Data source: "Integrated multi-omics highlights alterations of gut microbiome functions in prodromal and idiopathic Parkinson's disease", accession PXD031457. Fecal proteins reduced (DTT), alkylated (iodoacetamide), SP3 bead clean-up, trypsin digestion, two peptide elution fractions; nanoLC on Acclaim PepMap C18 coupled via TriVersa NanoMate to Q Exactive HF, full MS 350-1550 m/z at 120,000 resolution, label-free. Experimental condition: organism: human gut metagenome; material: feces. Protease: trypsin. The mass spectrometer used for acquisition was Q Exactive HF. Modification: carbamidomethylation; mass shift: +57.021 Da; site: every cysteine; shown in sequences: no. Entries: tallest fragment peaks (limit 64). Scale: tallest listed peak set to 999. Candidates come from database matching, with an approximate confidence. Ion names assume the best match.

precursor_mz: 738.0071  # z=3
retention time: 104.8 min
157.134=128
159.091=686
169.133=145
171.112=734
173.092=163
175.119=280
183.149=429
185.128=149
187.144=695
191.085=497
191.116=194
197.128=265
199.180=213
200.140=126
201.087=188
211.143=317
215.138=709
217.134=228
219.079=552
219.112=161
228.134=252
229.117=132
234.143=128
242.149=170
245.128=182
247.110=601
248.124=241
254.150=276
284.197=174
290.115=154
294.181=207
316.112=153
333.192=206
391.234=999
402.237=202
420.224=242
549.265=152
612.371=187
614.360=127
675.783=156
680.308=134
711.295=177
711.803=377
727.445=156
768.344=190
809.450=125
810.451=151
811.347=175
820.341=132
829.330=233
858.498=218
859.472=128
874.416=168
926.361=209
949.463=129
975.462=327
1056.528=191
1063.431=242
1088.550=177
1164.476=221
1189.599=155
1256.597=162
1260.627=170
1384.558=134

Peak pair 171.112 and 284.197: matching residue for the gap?
The interval measures 113.085 and matches leucine or isoleucine (L/I), residue mass 113.084.

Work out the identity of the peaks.
333.192 → y2 +WK
420.224 → y3 +S
549.265 → y4 +E
680.308 → y5 +M
811.347 → y6 +M
1063.431 → y8 +HD
1164.476 → y9 +T
1384.558 → y11 +GY
829.330 → y14++ +GTD
171.112 → b2 +GI
284.197 → b3 +L
612.371 → b7
228.134 → internal GLG
159.091 → imm. W

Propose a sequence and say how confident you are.
GILTGLGTDGYTHDMMESWK (0.99)

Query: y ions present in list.
y2, y3, y4, y5, y6, y8, y9, y11 and y14.

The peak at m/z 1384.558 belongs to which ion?
What appears at m/z 1384.558 is y11, namely the last 11 residues (GYTHDMMESWK), charge 1+.